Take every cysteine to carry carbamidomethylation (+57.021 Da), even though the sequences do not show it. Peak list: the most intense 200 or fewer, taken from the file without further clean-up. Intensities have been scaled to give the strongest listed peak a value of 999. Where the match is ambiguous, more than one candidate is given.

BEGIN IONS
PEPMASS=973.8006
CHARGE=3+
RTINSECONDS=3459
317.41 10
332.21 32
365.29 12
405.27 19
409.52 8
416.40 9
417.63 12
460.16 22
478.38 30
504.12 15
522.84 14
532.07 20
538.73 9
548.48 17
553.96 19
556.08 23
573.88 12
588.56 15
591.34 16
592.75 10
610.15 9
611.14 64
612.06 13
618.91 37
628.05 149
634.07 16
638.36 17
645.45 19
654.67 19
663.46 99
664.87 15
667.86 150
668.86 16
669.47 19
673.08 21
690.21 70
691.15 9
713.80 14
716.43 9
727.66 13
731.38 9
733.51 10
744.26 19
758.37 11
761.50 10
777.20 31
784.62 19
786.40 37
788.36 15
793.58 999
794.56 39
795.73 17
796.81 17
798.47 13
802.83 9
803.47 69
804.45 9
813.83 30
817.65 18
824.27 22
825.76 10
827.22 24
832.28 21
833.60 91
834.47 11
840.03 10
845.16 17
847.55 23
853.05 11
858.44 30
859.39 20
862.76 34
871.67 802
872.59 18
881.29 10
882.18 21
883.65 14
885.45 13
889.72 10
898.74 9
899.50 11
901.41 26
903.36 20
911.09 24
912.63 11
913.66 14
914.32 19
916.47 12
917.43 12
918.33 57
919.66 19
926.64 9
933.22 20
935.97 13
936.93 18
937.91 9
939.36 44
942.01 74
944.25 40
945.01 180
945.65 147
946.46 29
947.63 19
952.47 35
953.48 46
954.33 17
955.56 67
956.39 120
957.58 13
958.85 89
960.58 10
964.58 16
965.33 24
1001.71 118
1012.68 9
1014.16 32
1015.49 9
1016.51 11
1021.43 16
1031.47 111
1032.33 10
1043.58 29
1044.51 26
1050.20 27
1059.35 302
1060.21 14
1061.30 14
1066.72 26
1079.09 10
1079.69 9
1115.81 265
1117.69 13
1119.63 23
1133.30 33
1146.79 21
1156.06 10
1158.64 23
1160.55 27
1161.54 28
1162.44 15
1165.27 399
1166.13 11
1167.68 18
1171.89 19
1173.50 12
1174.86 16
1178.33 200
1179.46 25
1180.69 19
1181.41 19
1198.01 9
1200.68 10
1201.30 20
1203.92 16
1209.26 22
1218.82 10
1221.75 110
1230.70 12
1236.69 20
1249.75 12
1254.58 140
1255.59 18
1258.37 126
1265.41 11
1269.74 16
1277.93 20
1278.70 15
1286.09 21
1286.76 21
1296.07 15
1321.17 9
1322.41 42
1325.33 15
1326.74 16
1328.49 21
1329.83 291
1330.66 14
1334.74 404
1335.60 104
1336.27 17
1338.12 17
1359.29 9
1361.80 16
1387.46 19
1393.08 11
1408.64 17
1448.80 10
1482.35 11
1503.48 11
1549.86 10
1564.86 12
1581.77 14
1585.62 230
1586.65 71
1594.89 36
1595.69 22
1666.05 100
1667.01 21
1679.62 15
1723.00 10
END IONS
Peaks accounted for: {"460.16": "b4-H2O", "628.05": "y11²⁺", "663.46": "y12²⁺", "667.86": "b11²⁺", "690.21": "b6", "691.15": "b6 M+1", "786.40": "b7-NH3", "793.58": "y14²⁺", "803.47": "b7", "804.45": "b7 M+1", "833.60": "b14²⁺", "871.67": "y15²⁺", "901.41": "b8-NH3", "918.33": "b8", "945.01": "y16²⁺", "956.39": "y8", "957.58": "y8 M+1", "1001.71": "y17²⁺", "1031.47": "b9", "1032.33": "b9 M+1", "1043.58": "y9", "1059.35": "y18²⁺", "1115.81": "y19²⁺", "1160.55": "b10-H2O", "1161.54": "b10-NH3", "1162.44": "b10-NH3 M+1", "1165.27": "y20²⁺", "1178.33": "b10", "1179.46": "b10 M+1", "1221.75": "y21²⁺", "1254.58": "y11", "1255.59": "y11 M+1", "1258.37": "b22²⁺", "1286.09": "y22²⁺", "1329.83": "y23²⁺", "1334.74": "b11", "1335.60": "b11 M+1", "1585.62": "y14", "1586.65": "y14 M+1", "1594.89": "b13", "1595.69": "b13 M+1", "1666.05": "b14", "1667.01": "b14 M+1"}
Candidates, best first:
1. NFSEIVIDIFRPYAPNSGM[Oxidation]M[Oxidation]TVEEK | confident, 99%
PTMs: oxidation on M19 and oxidation on M20; Elemental formula: C129H199N31O42S2; Matched intensity: 67%; Backbone bonds with an ion: 15 of 24; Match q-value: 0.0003; Protein: Uncharacterized protein (Tb10.61.3130, Q388M0); Protein's organism: Trypanosoma brucei; Order not fixed by the main ion series: N1-F2, P12-Y13, P15-N16, G18-V22, E23-K25

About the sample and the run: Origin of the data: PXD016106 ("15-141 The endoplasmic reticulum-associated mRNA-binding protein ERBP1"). The sample comes from Trypanosoma brucei. The sample: material: bloodstream-form cells, affinity-purified protein complexes; extract: tandem affinity purification eluate. For digestion, trypsin was used. Peptides were fragmented with CID and the spectra were recorded on LTQ Orbitrap. The fragment scans are low resolution (about ±0.5 m/z).